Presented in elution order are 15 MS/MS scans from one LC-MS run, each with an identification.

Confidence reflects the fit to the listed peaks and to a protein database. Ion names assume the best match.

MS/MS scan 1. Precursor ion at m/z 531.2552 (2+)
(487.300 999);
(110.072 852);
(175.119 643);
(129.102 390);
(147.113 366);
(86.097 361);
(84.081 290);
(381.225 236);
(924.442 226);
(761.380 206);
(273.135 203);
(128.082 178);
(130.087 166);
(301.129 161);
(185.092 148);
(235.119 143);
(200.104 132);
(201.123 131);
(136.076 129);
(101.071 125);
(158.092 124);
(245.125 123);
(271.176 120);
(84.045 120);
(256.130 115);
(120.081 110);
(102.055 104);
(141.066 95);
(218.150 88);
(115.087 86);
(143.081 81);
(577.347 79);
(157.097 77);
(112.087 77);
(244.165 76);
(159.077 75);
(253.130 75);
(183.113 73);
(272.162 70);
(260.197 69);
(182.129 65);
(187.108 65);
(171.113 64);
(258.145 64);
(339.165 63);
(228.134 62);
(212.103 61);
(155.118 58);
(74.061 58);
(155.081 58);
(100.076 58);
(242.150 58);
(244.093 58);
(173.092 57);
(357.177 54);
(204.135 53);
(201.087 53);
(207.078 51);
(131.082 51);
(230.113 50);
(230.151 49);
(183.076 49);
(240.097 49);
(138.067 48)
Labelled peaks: Imm-H 110.072, y1 175.119, Imm-L/I 86.097, y7 924.442, y6 761.380, a2 273.135, b2 301.129, Imm-Y 136.076, Imm-Q 101.071, y1-NH3 158.092, y2-NH3 245.125, Imm-E-H2O 84.045, Imm-E 102.055, Imm-R-NH3 112.087
Proposed sequence: HYEQELSR [0.90]
Calculated monoisotopic mass: 1060.4938 Da; Intensity explained: 37%; Protein: Charged multivesicular body protein 4b (CELE_R12C12.5, Q21959)

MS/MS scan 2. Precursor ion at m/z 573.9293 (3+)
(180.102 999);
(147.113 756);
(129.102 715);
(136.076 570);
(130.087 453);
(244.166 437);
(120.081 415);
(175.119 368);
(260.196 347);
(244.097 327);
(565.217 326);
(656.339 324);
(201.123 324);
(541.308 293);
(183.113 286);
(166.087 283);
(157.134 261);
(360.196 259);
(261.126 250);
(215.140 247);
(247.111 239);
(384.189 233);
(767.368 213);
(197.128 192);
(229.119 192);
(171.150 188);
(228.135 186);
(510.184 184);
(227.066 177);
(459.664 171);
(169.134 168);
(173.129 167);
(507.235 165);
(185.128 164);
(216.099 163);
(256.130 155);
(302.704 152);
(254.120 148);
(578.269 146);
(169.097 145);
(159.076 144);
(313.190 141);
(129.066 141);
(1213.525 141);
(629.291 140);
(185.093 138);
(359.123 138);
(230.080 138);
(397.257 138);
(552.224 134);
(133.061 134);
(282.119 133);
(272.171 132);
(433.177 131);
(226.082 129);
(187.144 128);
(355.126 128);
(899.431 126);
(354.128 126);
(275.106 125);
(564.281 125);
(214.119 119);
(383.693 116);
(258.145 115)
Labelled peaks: y1 147.113, y1-H2O 129.102, y1-NH3 130.087, y2 260.196, y6 656.339, y5 541.308, b3 360.196, b2 261.126, y7-NH3²⁺ 384.189, y7-NH3 767.368, b2-CH4SO 197.128, b4 507.235, b5 578.269, y11 1213.525, int. DQD 359.123, y3 397.257, int. GSH 282.119, int. VM[Oxidation]AD 433.177, y8 899.431, y7-H2O²⁺ 383.693
Proposed sequence: LM[Oxidation]VM[Oxidation]ADQDQDGSHIK [0.99]
Calculated monoisotopic mass: 1718.7604 Da; Intensity explained: 35%; Protein: DNA topoisomerase 2 top-2 (top-2, Q23670)

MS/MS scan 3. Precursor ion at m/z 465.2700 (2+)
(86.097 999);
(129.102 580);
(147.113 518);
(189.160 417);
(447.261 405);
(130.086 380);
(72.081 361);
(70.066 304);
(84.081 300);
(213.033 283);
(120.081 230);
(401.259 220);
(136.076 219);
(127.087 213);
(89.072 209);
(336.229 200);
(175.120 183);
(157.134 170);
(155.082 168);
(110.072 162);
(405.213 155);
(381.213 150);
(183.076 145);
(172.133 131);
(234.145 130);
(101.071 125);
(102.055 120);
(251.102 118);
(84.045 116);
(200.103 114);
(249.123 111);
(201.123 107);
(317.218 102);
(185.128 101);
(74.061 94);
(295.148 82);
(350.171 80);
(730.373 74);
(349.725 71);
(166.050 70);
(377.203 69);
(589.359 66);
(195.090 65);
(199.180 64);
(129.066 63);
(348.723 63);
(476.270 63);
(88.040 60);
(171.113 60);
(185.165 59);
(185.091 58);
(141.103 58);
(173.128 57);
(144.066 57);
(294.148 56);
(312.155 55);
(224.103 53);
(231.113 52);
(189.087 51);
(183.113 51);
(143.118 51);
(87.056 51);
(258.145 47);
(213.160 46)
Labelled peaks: Imm-L/I 86.097, y1-H2O 129.102, y1 147.113, y1-NH3 130.086, Imm-V 72.081, Imm-P 70.066, Imm-K-NH3 84.081, a2 127.087, b2 155.082, Imm-E 102.055, Imm-E-H2O 84.045, Imm-T 74.061, y3 377.203, y5 589.359, y4 476.270, b3-H2O 224.103, y2-H2O 258.145
Proposed sequence: GPSVIVTEK [0.99]
Calculated monoisotopic mass: 928.5229 Da; Intensity explained: 44%; Protein: LONg (lon-2, Q18530)

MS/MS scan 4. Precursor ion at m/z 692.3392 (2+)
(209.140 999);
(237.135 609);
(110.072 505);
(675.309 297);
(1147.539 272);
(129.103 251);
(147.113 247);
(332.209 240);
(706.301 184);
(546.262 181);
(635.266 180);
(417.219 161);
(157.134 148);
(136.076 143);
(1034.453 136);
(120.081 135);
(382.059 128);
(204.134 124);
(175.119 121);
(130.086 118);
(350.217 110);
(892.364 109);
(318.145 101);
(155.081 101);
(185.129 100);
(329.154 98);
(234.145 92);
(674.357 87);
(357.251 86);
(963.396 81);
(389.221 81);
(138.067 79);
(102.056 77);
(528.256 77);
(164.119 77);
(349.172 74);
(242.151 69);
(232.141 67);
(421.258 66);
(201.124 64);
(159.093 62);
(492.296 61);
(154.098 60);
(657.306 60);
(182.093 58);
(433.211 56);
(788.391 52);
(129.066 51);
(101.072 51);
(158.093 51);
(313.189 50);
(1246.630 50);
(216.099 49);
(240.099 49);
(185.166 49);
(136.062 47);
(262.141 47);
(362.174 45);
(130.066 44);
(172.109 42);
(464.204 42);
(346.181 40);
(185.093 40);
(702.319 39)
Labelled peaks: a2 209.140, b2 237.135, Imm-H 110.072, y11 1147.539, y1-H2O 129.103, y1 147.113, b3-H2O 332.209, y7 706.301, y6 635.266, int. IA-CO 157.134, y10 1034.453, y1-NH3 130.086, b3 350.217, y8 892.364, int. IA 185.129, y3 349.172, b4 421.258, Imm-W 159.093, b5 492.296, int. AG 129.066, int. AG-CO 101.072, y12 1246.630, y2 262.141, y4 464.204
Proposed sequence: HVIAAWAGNDSDK [0.99]
Calculated monoisotopic mass: 1382.6579 Da; Intensity explained: 58%; Protein: MaoC-like domain-containing protein (maoc-1, Q19058)

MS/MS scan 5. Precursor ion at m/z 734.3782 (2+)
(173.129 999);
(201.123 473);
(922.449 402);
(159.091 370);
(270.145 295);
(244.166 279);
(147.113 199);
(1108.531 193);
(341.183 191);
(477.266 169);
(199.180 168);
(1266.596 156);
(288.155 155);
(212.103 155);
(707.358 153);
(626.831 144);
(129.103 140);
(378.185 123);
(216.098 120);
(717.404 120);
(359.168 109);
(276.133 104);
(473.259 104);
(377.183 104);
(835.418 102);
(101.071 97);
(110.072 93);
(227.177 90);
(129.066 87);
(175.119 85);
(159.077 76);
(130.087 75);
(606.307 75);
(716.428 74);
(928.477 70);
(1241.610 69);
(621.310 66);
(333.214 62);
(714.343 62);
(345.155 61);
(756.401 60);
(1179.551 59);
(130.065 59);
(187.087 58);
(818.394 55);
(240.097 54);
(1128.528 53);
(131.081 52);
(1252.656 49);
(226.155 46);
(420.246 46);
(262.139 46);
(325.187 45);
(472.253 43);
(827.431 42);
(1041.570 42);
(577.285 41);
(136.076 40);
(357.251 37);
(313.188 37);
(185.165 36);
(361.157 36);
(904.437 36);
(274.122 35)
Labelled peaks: y1 147.113, y11²⁺ 626.831, y1-H2O 129.103, b2 216.098, Imm-H 110.072, y1-NH3 130.087, y8 928.477, y6 714.343, y11 1252.656, y2 262.139, y7 827.431, y9 1041.570, y5 577.285
Proposed sequence: TNPNLTLHDVTDK [0.90]
Calculated monoisotopic mass: 1466.7365 Da; Intensity explained: 14%; Protein: Steroidogenic acute regulatory-like protein 1 (strl-1, O17883)

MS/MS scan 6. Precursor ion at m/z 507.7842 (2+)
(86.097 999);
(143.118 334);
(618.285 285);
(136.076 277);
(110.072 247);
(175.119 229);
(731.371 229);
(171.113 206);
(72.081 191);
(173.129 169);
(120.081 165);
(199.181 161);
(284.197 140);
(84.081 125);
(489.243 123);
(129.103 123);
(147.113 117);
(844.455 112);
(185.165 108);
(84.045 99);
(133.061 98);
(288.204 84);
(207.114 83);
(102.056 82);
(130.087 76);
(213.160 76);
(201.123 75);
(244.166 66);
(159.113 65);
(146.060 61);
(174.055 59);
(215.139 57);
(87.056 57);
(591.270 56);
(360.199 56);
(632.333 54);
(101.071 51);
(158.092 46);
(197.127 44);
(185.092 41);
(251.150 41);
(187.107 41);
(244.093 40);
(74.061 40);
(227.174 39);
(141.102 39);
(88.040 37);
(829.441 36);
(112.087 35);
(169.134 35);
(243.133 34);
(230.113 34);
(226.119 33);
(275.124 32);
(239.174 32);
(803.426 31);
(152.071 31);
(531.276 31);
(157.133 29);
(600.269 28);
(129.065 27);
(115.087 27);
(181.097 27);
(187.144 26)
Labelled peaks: Imm-L/I 86.097, a2 143.118, y5 618.285, y1 175.119, y6 731.371, b2 171.113, int. IL-CO 199.181, b3 284.197, y4 489.243, y7 844.455, Imm-E-H2O 84.045, Imm-E 102.056, int. IE-CO 215.139, Imm-N 87.056, y3 360.199, y1-NH3 158.092, int. IL 227.174, Imm-R-NH3 112.087, int. IE 243.133
Proposed sequence: GILIEEANR [0.99]
Calculated monoisotopic mass: 1013.5506 Da; Intensity explained: 51%; Protein: Uncharacterized protein T19C3.5 (T19C3.5, Q10011)

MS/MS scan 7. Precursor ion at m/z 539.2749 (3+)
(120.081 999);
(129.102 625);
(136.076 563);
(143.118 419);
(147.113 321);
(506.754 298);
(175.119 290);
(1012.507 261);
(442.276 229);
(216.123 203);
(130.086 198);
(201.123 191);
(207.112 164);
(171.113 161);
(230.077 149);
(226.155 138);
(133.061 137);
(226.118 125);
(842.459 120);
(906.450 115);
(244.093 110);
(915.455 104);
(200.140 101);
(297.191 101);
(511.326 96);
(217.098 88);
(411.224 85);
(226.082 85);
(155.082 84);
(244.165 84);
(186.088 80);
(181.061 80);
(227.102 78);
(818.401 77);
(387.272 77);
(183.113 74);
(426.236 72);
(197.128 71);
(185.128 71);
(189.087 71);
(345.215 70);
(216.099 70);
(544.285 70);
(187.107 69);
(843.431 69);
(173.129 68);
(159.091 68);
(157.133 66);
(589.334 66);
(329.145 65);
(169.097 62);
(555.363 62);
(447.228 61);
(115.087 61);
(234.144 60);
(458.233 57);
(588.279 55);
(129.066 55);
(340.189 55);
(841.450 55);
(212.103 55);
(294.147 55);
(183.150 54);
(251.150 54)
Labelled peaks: Imm-F 120.081, y9²⁺ 506.754, y1 175.119, y9 1012.507, y8 915.455, y7 818.401, y3 387.272, y5 589.334, int. NDV 329.145, y8²⁺ 458.233, b5-NH3²⁺ 294.147
Proposed sequence: FNDVKPPNDSDVIR [0.90]
Calculated monoisotopic mass: 1614.8002 Da; Intensity explained: 26%; Protein: V-SNARE coiled-coil homology domain-containing protein (vamp-7, Q95XH1)

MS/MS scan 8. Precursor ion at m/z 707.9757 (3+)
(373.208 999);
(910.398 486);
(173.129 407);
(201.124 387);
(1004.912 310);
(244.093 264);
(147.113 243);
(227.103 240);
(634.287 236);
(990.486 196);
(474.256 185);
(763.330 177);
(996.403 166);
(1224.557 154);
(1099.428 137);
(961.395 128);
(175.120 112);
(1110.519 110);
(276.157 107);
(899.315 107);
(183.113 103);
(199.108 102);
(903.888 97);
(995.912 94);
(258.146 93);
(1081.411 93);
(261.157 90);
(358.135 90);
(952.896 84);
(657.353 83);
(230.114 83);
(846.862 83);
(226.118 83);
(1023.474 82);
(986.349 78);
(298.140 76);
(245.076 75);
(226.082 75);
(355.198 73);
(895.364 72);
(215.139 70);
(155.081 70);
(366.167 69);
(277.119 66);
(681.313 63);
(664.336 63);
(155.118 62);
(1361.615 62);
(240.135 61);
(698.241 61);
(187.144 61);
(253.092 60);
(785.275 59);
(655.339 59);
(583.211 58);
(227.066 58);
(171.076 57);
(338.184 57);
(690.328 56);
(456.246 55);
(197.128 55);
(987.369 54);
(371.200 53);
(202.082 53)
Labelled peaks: y3 373.208, y7 910.398, a2 173.129, b2 201.124, y17²⁺ 1004.912, y1 147.113, int. PE 227.103, y5 634.287, y4 474.256, y6 763.330, y17-NH3²⁺ 996.403, y10 1224.557, b10 1099.428, y16²⁺ 961.395, y9 1110.519, y2 276.157, b2-H2O 183.113, int. TP 199.108, y15²⁺ 903.888, y17-H2O²⁺ 995.912, y2-H2O 258.146, b10-H2O 1081.411, y14²⁺ 846.862, y8 1023.474, b3-H2O 298.140, int. ED 245.076, y3-H2O 355.198, y15-NH3²⁺ 895.364, int. FE 277.119, y11²⁺ 681.313, y11 1361.615, int. DH 253.092, int. ED-H2O 227.066, y4-H2O 456.246, int. NS 202.082
Proposed sequence: LSDNSEDHNSIFEC[Carbamidomethyl]TPEK [0.99]
Calculated monoisotopic mass: 2120.8957 Da; Intensity explained: 71%; Protein: CCHC-type domain-containing protein (CELE_F15D4.5, Q93513)

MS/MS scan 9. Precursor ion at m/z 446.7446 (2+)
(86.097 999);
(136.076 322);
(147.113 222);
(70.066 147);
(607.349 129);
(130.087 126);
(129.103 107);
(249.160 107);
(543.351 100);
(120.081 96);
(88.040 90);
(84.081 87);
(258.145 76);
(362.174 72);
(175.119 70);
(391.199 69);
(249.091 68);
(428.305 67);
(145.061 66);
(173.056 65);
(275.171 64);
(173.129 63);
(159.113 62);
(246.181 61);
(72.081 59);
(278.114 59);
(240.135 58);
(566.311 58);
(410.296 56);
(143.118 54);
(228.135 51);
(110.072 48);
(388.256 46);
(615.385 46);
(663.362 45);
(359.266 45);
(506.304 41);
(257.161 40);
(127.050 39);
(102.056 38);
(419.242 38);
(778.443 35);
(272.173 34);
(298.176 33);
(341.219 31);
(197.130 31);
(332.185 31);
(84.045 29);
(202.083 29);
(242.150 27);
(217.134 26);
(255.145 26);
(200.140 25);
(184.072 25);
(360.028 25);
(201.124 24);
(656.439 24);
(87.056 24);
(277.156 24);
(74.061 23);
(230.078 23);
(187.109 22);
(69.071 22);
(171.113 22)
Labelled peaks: Imm-L/I 86.097, y1 147.113, y5 607.349, y1-NH3 130.087, y1-H2O 129.103, y5-CH4SO 543.351, a1 88.040, Imm-K-NH3 84.081, a3 258.145, int. LTM[Oxidation] 362.174, int. TM[Oxidation] 249.091, a2 145.061, b2 173.056, y2 246.181, Imm-V 72.081, int. GL-CO 143.118, y3 359.266, y4 506.304, y6-CH4SO 656.439, Imm-T 74.061, int. GL 171.113
Proposed sequence: DGLTM[Oxidation]LVK [0.99]
Calculated monoisotopic mass: 891.4736 Da; Intensity explained: 53%; Protein: Annexin (nex-3, Q27473)

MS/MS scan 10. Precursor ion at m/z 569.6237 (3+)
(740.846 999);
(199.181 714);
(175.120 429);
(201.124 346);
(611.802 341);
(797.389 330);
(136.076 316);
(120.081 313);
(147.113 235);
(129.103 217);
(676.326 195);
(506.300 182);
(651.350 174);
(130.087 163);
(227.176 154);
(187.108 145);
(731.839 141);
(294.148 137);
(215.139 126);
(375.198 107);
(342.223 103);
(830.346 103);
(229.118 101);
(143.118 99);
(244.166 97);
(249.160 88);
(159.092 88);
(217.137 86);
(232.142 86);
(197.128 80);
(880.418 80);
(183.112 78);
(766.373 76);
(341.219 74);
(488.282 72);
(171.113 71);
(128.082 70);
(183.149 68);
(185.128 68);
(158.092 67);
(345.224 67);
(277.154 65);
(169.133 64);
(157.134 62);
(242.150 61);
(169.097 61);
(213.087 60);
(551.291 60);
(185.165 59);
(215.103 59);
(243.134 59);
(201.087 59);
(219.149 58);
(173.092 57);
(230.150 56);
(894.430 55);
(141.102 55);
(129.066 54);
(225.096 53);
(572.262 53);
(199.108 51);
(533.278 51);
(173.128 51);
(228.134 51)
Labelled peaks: y11²⁺ 740.846, a2 199.181, y1 175.120, y9²⁺ 611.802, y12²⁺ 797.389, Imm-Y 136.076, y10²⁺ 676.326, y5 651.350, b2 227.176, y11-H2O²⁺ 731.839, int. IE-CO 215.139, y3 375.198, int. YI-CO 249.160, Imm-W 159.092, y7 880.418, y6 766.373, y4 488.282, int. IA 185.128, y1-NH3 158.092, int. YI 277.154, int. IA-CO 157.134, int. IE 243.134, int. AE 201.087, int. AE-CO 173.092, int. WRND 572.262
Proposed sequence: LIEEWRNDYIAER [0.99]
Calculated monoisotopic mass: 1705.8424 Da; Intensity explained: 56%; Protein: 26S proteasome non-ATPase regulatory subunit 5 (CELE_F35G12.12, Q20058)

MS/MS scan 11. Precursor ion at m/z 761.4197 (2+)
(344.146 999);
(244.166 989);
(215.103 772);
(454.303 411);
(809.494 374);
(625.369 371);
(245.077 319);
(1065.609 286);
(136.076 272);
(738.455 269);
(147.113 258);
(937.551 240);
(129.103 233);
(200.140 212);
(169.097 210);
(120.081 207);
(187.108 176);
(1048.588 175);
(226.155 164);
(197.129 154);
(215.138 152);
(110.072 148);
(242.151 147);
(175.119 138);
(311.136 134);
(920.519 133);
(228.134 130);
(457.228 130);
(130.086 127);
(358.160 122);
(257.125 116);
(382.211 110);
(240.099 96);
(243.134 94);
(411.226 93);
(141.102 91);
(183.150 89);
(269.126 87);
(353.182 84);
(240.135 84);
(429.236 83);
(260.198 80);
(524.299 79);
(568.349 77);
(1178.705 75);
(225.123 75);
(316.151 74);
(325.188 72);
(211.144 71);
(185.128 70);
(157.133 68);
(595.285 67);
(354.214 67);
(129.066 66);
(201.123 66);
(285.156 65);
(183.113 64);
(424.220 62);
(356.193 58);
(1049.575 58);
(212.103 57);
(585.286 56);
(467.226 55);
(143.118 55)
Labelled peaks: b3 344.146, y2 244.166, b2 215.103, y4 454.303, y8 809.494, y6 625.369, int. DE 245.077, y10 1065.609, y7 738.455, y1 147.113, y9 937.551, y1-H2O 129.103, a2 187.108, y10-NH3 1048.588, y2-H2O 226.155, int. EI-CO 215.138, int. IQ 242.151, y9-NH3 920.519, b4 457.228, y1-NH3 130.086, int. DEI 358.160, int. QQ 257.125, int. LGNP 382.211, int. EI 243.134, int. PL-CO 183.150, int. GNP 269.126, a4 429.236, y5 568.349, y11 1178.705, int. EI-H2O 225.123, a3 316.151, int. NPL 325.188, int. PL 211.144, int. AL 185.128, int. AL-CO 157.133, int. LGN 285.156, int. ALGN 356.193, int. NP 212.103, b5 585.286
Proposed sequence: VDEIQQALGNPLPK [0.99]
Calculated monoisotopic mass: 1520.8199 Da; Intensity explained: 75%; Protein: Sulfhydryl oxidase (CELE_F47B7.2, H2KZY5)

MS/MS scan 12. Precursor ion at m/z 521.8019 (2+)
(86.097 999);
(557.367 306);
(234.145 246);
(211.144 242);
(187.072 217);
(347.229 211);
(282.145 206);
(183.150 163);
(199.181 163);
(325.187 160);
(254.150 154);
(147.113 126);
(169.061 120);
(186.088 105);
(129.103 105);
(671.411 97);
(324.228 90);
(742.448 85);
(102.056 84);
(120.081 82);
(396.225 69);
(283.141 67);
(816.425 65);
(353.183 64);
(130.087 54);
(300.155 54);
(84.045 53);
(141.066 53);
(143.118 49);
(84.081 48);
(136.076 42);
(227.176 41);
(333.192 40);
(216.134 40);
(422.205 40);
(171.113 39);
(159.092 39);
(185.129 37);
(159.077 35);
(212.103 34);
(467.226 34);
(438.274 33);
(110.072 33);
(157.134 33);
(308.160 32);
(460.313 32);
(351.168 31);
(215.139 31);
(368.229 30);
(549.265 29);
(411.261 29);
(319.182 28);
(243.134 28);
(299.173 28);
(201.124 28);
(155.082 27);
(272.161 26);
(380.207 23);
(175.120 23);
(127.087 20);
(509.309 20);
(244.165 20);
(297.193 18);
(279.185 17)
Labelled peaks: Imm-L/I 86.097, a2 199.181, y1 147.113, y1-H2O 129.103, Imm-E 102.056, y7 816.425, y1-NH3 130.087, Imm-E-H2O 84.045, Imm-K-NH3 84.081, b2 227.176, y2 333.192, Imm-W 159.092, y4 549.265, y6²⁺ 380.207
Proposed sequence: LLGPLSEWK [0.98]
Calculated monoisotopic mass: 1041.5859 Da; Intensity explained: 34%; Protein: Glycogen debranching enzyme (agl-1, O62334)

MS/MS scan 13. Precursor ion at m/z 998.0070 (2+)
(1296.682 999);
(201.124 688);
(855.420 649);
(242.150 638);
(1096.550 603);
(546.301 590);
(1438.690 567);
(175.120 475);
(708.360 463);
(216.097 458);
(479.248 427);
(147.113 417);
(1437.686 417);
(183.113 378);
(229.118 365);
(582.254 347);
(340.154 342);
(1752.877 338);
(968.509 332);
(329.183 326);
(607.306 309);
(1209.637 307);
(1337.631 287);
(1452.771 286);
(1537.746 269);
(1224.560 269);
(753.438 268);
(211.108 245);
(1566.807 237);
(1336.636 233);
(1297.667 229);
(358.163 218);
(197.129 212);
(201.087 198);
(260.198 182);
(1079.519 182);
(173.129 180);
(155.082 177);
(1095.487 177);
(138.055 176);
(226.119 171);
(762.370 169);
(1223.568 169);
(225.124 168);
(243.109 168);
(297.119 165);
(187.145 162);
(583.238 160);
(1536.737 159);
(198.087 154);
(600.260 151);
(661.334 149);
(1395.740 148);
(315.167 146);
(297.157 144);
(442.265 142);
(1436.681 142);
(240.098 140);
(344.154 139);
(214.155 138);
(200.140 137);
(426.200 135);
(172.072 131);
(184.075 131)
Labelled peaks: y12 1296.682, a2 201.124, y8 855.420, int. IQ 242.150, y10 1096.550, y7 708.360, y5 479.248, y1 147.113, b2 229.118, b6-H2O 582.254, b3-H2O 340.154, y9 968.509, int. SIQ 329.183, y6 607.306, y11 1209.637, y14 1452.771, b2-H2O 211.108, y15 1566.807, b3 358.163, int. EA 201.087, y10-NH3 1079.519, int. ANG 243.109, b6-NH3 583.238, b6 600.260, y13 1395.740, int. SIQI 442.265, int. IQ-CO 214.155, int. NG 172.072
Proposed sequence: EVEANGVSIQIFTQGSSTK [0.99]
Calculated monoisotopic mass: 1993.9956 Da; Intensity explained: 53%; Protein: NCAM (Neural cell adhesion molecule) homolog (ncam-1, Q8MQ86)

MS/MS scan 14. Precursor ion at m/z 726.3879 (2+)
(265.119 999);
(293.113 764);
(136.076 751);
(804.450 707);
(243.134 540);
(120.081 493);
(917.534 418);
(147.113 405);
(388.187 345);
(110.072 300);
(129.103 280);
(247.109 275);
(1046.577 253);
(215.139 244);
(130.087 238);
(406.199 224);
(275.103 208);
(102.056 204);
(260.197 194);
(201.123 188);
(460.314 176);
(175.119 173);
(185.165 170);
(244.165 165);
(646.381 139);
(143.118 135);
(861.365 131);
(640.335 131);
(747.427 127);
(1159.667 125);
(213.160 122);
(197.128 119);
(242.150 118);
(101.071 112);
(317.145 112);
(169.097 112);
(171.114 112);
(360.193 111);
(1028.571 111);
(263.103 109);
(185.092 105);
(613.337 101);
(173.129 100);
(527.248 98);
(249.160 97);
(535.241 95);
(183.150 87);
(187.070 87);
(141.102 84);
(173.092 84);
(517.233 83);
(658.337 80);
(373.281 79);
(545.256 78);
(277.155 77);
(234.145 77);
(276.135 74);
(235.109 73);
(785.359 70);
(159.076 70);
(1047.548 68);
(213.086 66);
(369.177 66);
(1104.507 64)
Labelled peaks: a2 265.119, b2 293.113, Imm-Y 136.076, y8 804.450, int. LE 243.134, y9 917.534, y1 147.113, b3-H2O 388.187, y1-H2O 129.103, y10 1046.577, int. LE-CO 215.139, y1-NH3 130.087, b3 406.199, b2-H2O 275.103, a1 102.056, y2 260.197, int. SL 201.123, y4 460.314, y6 646.381, int. IG-CO 143.118, y7 747.427, y11 1159.667, int. IG 171.114, y10-H2O 1028.571, int. SL-CO 173.129, int. YL-CO 249.160, b4 535.241, int. GE 187.070, b4-H2O 517.233, y3 373.281, int. YL 277.155, int. GT 159.076
Proposed sequence: EYLEIGTGESLIK [0.99]
Calculated monoisotopic mass: 1450.7555 Da; Intensity explained: 68%; Protein: PAP-associated domain-containing protein (C07D10.5, Q17780)

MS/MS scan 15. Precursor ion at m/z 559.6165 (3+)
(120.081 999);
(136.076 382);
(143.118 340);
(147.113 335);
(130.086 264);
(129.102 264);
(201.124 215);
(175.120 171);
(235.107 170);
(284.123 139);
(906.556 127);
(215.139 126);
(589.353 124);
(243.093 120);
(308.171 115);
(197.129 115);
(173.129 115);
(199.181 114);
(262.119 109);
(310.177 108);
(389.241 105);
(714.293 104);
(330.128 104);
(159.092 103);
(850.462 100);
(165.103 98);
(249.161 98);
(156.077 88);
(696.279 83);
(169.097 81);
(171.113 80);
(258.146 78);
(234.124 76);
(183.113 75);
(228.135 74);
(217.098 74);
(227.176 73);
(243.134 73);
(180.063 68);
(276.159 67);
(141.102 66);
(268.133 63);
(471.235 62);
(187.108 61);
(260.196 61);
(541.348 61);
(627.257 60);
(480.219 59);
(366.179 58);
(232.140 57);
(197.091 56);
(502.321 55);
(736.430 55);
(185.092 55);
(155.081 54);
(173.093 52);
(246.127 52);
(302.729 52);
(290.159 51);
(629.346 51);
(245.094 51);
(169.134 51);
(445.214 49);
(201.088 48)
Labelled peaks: Imm-F 120.081, y1 147.113, y1-NH3 130.086, y1-H2O 129.102, a2 201.124, y5 589.353, y3 389.241, b6 714.293, y7 850.462, b6-H2O 696.279, y2-H2O 258.146, y2 276.159, b5 627.257, b4 480.219, b3 366.179, y4 502.321, y6 736.430
Proposed sequence: DLHNM[Oxidation]SLNFSILEK [0.99]
Calculated monoisotopic mass: 1675.8240 Da; Intensity explained: 40%; Protein: Spindle-defective protein 5 (spd-5, P91349)

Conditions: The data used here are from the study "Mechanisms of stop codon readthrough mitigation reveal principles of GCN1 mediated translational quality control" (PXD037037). Species listed for the study: Caenorhabditis elegans and Homo sapiens. The study examines how metazoan cells clear proteins made by stop codon readthrough into the 3′UTR, involving the BAG6 chaperone complex and the ribosome collision sensor GCN1. Proteomics covers affinity pull-downs (GFP-Trap interactome and mRNA pull-down of a YFP reporter) from C. elegans and samples from human HEK293 cells. Proteins were proteolysed with trypsin. Spectra were recorded on Q Exactive HF using HCD fragmentation.